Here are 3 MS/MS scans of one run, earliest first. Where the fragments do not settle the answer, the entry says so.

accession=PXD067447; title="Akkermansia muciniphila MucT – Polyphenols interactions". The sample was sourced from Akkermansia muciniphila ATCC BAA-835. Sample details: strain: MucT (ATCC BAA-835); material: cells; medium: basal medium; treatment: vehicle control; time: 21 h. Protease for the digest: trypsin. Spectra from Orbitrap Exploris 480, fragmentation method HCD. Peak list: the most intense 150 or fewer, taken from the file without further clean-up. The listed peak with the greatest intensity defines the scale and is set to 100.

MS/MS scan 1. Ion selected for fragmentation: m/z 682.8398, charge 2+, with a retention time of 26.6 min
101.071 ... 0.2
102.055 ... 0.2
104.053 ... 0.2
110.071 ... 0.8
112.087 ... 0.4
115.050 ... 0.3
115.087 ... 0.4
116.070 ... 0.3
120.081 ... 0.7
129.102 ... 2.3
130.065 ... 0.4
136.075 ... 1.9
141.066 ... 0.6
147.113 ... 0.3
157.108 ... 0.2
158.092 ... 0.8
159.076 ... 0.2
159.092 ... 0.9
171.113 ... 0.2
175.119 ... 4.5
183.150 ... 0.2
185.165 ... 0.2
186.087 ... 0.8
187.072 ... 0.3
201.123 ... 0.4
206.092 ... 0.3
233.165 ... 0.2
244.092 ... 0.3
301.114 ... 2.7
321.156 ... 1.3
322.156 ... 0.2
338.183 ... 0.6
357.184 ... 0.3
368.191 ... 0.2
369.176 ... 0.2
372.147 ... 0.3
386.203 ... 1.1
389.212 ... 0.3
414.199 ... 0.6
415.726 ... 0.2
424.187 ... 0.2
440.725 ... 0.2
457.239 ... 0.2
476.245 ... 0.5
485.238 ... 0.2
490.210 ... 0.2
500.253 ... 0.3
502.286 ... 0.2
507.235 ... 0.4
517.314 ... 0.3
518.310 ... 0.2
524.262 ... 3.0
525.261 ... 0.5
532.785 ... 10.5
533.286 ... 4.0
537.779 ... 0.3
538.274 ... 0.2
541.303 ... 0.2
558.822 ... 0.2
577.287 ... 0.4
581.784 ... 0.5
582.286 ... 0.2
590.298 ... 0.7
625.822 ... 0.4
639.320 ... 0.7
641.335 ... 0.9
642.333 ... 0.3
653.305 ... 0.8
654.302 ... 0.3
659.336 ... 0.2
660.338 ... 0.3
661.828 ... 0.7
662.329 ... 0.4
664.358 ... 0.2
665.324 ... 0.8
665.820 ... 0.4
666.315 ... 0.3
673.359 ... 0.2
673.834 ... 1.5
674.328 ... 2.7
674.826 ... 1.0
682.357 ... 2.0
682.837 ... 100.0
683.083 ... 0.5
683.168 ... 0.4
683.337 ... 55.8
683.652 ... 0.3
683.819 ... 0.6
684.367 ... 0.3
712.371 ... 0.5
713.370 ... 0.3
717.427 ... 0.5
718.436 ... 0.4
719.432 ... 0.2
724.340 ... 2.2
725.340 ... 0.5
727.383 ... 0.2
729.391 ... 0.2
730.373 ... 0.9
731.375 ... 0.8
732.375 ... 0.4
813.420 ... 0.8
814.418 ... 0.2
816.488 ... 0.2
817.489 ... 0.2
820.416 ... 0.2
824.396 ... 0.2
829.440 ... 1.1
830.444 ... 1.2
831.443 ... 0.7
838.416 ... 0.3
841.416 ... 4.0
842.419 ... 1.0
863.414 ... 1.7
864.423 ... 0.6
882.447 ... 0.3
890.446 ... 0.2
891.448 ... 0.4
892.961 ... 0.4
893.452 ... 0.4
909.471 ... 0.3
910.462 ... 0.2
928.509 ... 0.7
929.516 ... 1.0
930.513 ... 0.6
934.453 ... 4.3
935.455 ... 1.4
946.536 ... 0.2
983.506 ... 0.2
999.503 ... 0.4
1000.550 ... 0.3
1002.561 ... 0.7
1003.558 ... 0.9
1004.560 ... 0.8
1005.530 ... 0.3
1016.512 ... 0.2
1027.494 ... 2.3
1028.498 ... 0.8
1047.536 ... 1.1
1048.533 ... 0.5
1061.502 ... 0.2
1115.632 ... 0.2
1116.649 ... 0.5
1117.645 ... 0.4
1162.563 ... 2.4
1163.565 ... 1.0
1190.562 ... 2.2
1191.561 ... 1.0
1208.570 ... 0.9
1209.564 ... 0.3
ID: RGVEDK(ac)YHYR
Est. probability: 0.30
Assignments:
- 102.055: E immonium
- 110.071: H immonium
- 112.087: R-NH3 immonium
- 136.075: Y immonium
- 157.108: y1-H2O
- 158.092: y1-NH3
- 175.119: y1
- 321.156: y2-NH3
- 338.183: y2
- 673.834: p-H2O++
- 674.328: p-NH3++
- 674.826: p-NH3++ 13C
- 682.837: p++
- 683.337: p++ 13C
- 727.383: b6
- 890.446: b7
- 999.503: a8
- 1027.494: b8
- 1028.498: b8 13C
- 1162.563: a9
- 1163.565: a9 13C
- 1190.562: b9
- 1191.561: b9 13C
- 1208.570: y9
- 1209.564: y9 13C

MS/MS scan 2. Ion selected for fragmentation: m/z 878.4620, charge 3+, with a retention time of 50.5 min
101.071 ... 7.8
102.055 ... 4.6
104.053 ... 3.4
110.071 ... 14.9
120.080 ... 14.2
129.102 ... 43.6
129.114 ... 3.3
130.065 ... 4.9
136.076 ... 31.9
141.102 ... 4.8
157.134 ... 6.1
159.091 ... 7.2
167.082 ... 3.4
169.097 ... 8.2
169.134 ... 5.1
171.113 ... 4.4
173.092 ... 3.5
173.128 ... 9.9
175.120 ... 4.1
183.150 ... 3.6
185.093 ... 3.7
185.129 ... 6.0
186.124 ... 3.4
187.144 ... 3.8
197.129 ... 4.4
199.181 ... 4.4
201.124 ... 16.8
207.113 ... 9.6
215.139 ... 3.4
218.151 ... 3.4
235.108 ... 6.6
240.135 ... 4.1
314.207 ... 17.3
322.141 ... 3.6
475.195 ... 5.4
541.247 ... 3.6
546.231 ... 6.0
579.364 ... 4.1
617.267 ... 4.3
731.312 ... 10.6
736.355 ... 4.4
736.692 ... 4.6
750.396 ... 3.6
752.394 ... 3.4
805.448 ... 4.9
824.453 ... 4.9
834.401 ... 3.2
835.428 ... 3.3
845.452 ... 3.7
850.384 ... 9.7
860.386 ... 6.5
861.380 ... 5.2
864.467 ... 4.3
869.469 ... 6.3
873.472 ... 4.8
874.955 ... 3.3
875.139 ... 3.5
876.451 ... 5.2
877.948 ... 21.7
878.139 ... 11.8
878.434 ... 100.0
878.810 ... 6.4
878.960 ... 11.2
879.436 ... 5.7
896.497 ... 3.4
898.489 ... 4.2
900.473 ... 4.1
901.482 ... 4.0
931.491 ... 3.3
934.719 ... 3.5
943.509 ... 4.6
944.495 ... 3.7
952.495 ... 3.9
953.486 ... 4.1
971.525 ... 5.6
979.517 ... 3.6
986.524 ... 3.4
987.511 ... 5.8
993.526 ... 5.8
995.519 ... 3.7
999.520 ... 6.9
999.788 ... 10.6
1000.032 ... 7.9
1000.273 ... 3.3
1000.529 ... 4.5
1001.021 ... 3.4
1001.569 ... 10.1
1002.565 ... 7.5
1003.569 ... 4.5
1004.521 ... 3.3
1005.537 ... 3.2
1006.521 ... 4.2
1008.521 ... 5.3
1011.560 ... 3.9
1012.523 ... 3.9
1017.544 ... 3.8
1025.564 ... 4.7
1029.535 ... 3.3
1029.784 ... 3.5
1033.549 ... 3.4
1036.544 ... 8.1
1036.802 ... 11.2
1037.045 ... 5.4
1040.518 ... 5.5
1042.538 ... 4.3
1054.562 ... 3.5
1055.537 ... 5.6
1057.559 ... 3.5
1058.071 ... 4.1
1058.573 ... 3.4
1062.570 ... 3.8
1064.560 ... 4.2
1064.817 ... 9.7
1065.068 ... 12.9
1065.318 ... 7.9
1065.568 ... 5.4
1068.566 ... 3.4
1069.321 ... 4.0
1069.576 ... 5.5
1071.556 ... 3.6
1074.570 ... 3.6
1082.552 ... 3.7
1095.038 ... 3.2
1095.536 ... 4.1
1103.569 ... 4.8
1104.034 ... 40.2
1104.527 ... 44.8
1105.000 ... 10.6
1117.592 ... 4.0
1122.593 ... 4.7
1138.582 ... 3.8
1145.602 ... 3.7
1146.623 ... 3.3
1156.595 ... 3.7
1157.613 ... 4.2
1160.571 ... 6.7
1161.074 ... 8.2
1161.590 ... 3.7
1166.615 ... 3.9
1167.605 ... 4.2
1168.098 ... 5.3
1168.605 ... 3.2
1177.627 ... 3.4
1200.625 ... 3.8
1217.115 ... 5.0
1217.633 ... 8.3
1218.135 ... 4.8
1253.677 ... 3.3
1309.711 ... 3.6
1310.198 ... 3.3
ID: none found

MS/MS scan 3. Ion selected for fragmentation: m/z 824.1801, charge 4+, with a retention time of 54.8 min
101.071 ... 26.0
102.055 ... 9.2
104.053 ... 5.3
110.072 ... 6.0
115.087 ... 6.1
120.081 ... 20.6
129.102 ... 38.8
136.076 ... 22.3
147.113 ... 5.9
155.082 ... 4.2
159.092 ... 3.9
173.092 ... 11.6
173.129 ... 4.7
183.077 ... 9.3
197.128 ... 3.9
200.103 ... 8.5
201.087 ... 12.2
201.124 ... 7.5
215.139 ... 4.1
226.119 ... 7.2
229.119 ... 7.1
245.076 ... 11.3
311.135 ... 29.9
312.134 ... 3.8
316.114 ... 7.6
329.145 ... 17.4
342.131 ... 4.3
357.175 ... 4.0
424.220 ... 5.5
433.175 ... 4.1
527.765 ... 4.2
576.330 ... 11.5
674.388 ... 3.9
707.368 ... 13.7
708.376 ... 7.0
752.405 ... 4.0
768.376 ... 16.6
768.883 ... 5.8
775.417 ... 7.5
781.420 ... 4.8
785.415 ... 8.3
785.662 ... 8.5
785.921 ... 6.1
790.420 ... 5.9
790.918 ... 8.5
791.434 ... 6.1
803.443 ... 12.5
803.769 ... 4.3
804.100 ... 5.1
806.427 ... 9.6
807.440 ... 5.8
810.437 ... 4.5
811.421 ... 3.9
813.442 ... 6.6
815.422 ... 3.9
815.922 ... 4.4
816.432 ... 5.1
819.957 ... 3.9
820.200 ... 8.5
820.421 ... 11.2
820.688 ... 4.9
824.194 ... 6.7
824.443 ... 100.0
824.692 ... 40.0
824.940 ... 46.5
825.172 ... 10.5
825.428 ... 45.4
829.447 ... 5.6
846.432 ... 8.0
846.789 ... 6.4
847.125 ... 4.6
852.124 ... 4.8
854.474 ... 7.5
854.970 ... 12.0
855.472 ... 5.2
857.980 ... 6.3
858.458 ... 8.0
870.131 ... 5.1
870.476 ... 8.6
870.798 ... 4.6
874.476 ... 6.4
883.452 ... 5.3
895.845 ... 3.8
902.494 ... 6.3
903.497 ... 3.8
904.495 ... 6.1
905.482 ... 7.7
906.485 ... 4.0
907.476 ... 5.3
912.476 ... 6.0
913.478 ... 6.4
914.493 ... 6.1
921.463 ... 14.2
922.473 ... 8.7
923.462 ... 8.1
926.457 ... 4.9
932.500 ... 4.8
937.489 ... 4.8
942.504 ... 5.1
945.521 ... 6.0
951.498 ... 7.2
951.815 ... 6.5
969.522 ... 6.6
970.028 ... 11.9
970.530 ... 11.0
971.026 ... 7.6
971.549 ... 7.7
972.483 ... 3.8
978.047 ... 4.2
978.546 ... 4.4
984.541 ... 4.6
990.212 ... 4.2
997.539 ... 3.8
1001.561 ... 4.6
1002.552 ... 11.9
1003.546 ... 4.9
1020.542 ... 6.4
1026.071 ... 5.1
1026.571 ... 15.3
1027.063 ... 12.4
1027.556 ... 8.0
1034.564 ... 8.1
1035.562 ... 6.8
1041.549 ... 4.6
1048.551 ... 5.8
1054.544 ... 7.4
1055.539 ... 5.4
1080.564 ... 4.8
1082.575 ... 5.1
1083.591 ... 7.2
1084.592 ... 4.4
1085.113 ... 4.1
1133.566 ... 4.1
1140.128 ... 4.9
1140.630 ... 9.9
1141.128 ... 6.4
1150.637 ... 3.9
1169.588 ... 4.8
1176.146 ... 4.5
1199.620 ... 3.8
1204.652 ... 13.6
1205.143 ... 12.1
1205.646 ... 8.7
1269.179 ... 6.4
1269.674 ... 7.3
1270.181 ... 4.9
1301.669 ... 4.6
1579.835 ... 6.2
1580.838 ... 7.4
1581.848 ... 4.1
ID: EAQLDEAEGADILMVKPATLYLDVMAAMRK selected as M+1
Est. probability: 0.90
Assignments:
- 101.071: Q immonium
- 102.055: a1
- 104.053: M immonium
- 129.102: y1-H2O
- 136.076: Y immonium
- 147.113: y1
- 173.092: a2
- 183.077: b2-H2O
- 201.087: b2
- 311.135: b3-H2O
- 316.114: int DEA
- 329.145: b3
- 357.175: int QLD
- 424.220: b4-H2O
- 576.330: y5
- 707.368: y6
- 708.376: y6 13C
- 781.420: y14-H2O++
- 790.420: y14++
- 790.918: y14++ 13C
- 806.427: y7
- 854.474: y15++
- 854.970: y15++ 13C
- 855.472: y15++ 13C2
- 921.463: y8
- 922.473: y8 13C
- 969.522: y17++
- 970.028: y17++ 13C
- 970.530: y17++ 13C2
- 971.026: y17++ 13C3
- 1026.071: y18++
- 1026.571: y18++ 13C
- 1034.564: y9
- 1035.562: y9 13C
- 1140.128: y20++
- 1140.630: y20++ 13C
- 1141.128: y20++ 13C2
- 1579.835: y14
- 1580.838: y14 13C
- 1581.848: y14 13C2